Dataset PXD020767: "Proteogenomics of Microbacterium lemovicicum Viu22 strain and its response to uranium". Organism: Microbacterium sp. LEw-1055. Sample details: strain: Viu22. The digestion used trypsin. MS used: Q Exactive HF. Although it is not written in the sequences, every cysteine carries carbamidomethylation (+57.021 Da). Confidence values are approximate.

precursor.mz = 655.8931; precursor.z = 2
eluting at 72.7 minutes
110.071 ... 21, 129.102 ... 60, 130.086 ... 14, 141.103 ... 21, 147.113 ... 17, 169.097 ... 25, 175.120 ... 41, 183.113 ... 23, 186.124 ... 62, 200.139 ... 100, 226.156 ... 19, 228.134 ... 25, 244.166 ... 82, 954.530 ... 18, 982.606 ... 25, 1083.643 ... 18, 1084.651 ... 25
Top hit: NLTAVLRGELPK
Confidence: very likely, 90%
Mods: none; Elemental formula: C58H103N17O17; Precursor error: -0.1 ppm; Share of listed intensity explained: 63%; Bonds covered: 5 of 11; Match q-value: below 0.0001; Neutral mass: 1309.772 Da
Fragment assignments:
  129.102 y1-H2O+
  130.086 y1-NH3+
  147.113 y1+
  200.139 a2+
  226.156 y2-H2O+
  228.134 b2+
  244.166 y2+
  954.530 b9+
  982.606 y9+
  1083.643 y10+